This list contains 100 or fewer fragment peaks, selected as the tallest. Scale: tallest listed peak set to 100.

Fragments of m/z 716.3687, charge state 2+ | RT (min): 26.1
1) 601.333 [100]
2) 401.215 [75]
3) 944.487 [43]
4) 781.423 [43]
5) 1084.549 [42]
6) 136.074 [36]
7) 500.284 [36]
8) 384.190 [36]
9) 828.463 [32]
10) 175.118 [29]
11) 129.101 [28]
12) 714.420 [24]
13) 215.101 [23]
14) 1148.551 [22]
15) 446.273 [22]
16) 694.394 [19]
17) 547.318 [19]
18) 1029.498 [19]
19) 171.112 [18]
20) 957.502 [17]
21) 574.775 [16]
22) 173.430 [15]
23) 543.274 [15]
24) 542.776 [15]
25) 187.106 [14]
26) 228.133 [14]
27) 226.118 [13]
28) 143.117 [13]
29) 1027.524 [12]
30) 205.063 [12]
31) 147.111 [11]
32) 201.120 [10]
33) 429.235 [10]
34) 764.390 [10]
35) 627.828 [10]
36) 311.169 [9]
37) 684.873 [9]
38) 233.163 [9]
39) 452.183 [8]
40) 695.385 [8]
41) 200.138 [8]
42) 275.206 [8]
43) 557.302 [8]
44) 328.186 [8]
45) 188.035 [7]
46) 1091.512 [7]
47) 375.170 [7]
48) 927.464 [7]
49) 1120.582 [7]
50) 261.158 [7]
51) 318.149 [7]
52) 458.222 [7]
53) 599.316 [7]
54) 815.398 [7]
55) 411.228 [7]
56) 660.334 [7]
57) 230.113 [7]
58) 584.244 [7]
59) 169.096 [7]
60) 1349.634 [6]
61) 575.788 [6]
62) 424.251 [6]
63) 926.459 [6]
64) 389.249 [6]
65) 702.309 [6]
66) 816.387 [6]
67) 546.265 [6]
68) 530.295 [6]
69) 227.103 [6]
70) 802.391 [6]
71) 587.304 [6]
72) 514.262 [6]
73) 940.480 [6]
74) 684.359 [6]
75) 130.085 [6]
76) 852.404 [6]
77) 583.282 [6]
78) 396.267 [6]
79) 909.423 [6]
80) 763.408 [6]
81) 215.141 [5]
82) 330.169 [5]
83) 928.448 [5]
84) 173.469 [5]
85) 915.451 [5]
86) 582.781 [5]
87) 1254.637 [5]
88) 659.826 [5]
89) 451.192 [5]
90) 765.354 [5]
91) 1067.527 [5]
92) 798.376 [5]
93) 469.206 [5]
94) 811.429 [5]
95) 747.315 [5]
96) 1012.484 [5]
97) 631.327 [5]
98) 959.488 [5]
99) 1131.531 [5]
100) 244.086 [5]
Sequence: LGIGM(+15.99)YSFTGNKK [very high, 99%]
PTMs: oxidation on M5
Formula: C64H102N16O19S
Monoisotopic mass: 1430.7228 Da
Precursor mass error: +0.0 ppm
Backbone bonds with an ion: 12 of 12
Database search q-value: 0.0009
From protein: Alanine racemase (alr, Q8RGA2)
Position in protein: 211-223
Species: Fusobacterium nucleatum
Neutral mass: 1430.723 Da
Order taken from the database: none
Marked peaks: 129.101 -> y1-H2O+, 130.085 -> y1-NH3+, 136.074 -> Imm-Y, 143.117 -> a2+, 147.111 -> y1+, 171.112 -> b2+, 228.133 -> int GIG, 275.206 -> y2+, 318.149 -> int IGM(+15.99), 375.170 -> int GIGM(+15.99), 389.249 -> y3+, 401.215 -> int TGNK, 446.273 -> y4+, 514.262 -> y9-CH4SO++, 530.295 -> y5-NH3+, 542.776 -> y10-CH4SO++, 543.274 -> y10-CH4SO++ M+1, 546.265 -> y9++, 547.318 -> y5+, 574.775 -> y10++, 599.316 -> y11-CH4SO++, 627.828 -> y12-CH4SO++, 631.327 -> y11++, 659.826 -> y12++, 660.334 -> y12++ M+1, 694.394 -> y6+, 763.408 -> y7-H2O+, 764.390 -> y7-NH3+, 781.423 -> y7+, 926.459 -> y8-H2O+, 927.464 -> y8-NH3+, 944.487 -> y8+, 1027.524 -> y9-CH4SO+, 1084.549 -> y10-CH4SO+, 1091.512 -> y9+, 1131.531 -> y10-NH3+, 1148.551 -> y10+

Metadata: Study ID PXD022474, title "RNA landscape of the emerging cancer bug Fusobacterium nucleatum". This sample is of Fusobacterium nucleatum subsp. nucleatum ATCC 23726 origin. Sample details: strain: ATCC 23726. Proteins were proteolysed with trypsin. Instrument used: Orbitrap Fusion. Fragmentation used: HCD.